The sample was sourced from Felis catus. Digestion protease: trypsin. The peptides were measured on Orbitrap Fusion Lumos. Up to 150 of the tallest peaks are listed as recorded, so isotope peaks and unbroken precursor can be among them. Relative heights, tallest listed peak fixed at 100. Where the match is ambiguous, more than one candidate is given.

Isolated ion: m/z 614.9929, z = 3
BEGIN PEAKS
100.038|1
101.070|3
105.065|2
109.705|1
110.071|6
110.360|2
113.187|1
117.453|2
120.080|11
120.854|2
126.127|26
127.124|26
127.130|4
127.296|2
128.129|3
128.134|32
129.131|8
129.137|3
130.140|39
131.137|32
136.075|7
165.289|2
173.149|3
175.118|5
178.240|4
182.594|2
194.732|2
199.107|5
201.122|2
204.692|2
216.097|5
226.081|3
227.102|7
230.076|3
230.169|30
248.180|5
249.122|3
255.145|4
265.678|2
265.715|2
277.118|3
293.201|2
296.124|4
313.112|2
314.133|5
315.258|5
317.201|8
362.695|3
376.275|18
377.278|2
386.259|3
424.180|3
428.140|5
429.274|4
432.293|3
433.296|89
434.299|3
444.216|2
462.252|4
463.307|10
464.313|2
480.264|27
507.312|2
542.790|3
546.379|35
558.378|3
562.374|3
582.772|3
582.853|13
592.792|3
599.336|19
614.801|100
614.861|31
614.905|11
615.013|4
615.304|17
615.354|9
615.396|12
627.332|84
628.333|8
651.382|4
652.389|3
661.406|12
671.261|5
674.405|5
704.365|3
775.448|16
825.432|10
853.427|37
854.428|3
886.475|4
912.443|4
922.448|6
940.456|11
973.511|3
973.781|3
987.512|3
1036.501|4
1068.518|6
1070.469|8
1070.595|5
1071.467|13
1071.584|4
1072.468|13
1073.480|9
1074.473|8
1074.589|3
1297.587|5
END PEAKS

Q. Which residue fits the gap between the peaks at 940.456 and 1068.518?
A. The residue mass of glutamine (Q) is 128.059, which matches the gap of 128.062.

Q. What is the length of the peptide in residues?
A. Number of residues: 12.

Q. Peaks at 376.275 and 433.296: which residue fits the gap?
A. The gap amounts to 57.021; the matching residue is glycine (G) at residue mass 57.021.

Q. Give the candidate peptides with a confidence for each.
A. [+229.1629]-SYFPESQNDIGK[+229.1629] (secure)

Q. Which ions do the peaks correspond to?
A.
101.07	Q immonium
120.08	F immonium
126.13	tag reporter
127.12	tag reporter
127.13	tag reporter
128.13	tag reporter
128.13	tag reporter
129.13	tag reporter
129.14	tag reporter
130.14	tag reporter
131.14	tag reporter
136.08	Y immonium
199.11	int. PE-CO
216.10	int. SQ
227.10	int. PE
230.08	int. ND
230.17	tag ion
296.12	int. PES-H2O
314.13	int. PES
317.20	b1
376.28	y1
377.28	y1 M+1
433.30	y2
434.30	y2 M+1
462.25	b2-H2O
480.26	b2
546.38	y3
599.34	a3
627.33	b3
628.33	b3 M+1
661.41	y4
671.26	int. PESQND
775.45	y5
825.43	a5
853.43	b5
854.43	b5 M+1
886.48	y6-NH3
922.45	b6-H2O
940.46	b6
973.51	y7-NH3
1068.52	b7
1297.59	b9

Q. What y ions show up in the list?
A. y1, y2, y3, y4 and y5.

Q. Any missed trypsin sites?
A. Zero missed sites.

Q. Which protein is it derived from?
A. Ankyrin 3 (ANK3, A0ABI7YPN3), residues 4378 to 4389.

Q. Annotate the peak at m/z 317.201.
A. The signal at m/z 317.201 is annotated b1: the first residue (S), charge 1+.